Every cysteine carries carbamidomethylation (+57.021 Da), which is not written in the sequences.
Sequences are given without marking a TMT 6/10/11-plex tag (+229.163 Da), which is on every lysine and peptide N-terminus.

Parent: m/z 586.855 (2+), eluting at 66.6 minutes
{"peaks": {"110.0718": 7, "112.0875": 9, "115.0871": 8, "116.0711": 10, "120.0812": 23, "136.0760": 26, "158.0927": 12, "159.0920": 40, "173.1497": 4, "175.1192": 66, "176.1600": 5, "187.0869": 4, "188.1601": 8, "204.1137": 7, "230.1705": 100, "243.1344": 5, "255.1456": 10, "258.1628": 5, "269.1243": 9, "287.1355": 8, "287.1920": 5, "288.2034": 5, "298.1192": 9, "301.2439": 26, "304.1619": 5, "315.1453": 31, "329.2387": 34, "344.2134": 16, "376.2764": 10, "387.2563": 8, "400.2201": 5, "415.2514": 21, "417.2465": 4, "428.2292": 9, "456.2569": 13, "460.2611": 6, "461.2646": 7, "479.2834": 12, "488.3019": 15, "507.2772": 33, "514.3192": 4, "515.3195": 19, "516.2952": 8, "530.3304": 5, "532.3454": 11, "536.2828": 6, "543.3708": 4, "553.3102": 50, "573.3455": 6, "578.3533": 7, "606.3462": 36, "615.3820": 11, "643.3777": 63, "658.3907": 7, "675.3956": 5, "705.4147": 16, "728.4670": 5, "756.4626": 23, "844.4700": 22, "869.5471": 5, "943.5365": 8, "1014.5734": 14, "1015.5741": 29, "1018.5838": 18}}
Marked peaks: {"175.1192": "y1", "304.1619": "y2", "417.2465": "y3", "530.3304": "y4", "658.3907": "y5", "844.4700": "y6", "329.2387": "b1", "515.3195": "b2", "643.3777": "b3", "756.4626": "b4", "869.5471": "b5", "158.0927": "y1-NH3", "287.1355": "y2-NH3", "400.2201": "y3-NH3", "301.2439": "a1", "615.3820": "a3", "728.4670": "a4", "428.2292": "int(WQI)", "112.0875": "imm. R-NH3", "159.0920": "imm. W", "230.1705": "whole tag"}
Suggested sequence: VWQILER [99%]
Mods: only the fixed ones
Molecular formula: C52[13C]4H90N13[15N]O13
Bonds covered: 6 of 6
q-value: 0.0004
Protein's organism: Mus musculus
Precursor neutral mass: 1171.695 Da
Residues whose order the peaks leave open: none

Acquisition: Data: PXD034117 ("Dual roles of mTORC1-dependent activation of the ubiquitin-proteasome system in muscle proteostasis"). Sample organism: Mus musculus. Recorded for this sample: material: skeletal muscle. The proteins had been digested by trypsin. Measurements were performed with Q Exactive HF as the instrument.